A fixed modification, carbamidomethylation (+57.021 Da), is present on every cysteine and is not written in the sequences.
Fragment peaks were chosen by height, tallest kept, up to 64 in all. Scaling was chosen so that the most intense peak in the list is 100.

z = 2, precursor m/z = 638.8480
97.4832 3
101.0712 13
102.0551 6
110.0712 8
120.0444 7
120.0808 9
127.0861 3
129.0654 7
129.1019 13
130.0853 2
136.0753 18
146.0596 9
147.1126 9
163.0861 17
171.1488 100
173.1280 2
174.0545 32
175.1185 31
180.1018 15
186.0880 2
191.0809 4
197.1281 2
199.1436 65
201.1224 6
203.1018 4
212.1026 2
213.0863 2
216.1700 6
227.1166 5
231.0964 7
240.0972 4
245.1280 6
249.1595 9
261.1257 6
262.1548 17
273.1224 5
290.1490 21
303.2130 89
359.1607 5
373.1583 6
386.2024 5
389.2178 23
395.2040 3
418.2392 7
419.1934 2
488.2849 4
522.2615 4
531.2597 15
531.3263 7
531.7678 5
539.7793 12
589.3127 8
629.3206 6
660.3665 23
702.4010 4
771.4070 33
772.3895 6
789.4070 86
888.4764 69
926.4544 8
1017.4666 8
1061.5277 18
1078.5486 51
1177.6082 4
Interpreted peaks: 175.1185 = y1 +R, 303.2130 = y2 +K, 418.2392 = y3 +D, 531.3263 = y4 +I, 660.3665 = y5 +E, 789.4070 = y6 +E, 395.2040 = y6^2, 888.4764 = y7 +V, 1078.5486 = y8 +W[Trp->Kynurenin], 539.7793 = y8^2, 1177.6082 = y9 +V, 589.3127 = y9^2, 199.1436 = b2 +VV, 389.2178 = b3 +W[Trp->Kynurenin], 488.2849 = b4 +V, 386.2024 = y6-H2O^2, 1061.5277 = y8-NH3, 531.2597 = y8-NH3^2, 171.1488 = a2, 262.1548 = int(VW[Trp->Kynurenin]-CO), 290.1490 = int(VW[Trp->Kynurenin]), 419.1934 = int(W[Trp->Kynurenin]VE), 102.0551 = E immonium
Best match: VVW[Trp->Kynurenin]VEEIDKR, 45% or VVW[Trp->Kynurenin]VEELDKR, 45%
Mass alone cannot separate the I and L versions.

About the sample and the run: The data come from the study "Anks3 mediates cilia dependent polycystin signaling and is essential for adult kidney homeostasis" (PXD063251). The sample was obtained from Mus musculus. Experimental condition: strain: Pkd1 flox/flox; Pax8rtTA; TetOCre; material: primary kidney cell culture; extract: anti-Anks3 immunoprecipitate, 75 kDa gel band. Proteolysis: trypsin. Mass spectrometer used: Q Exactive Plus.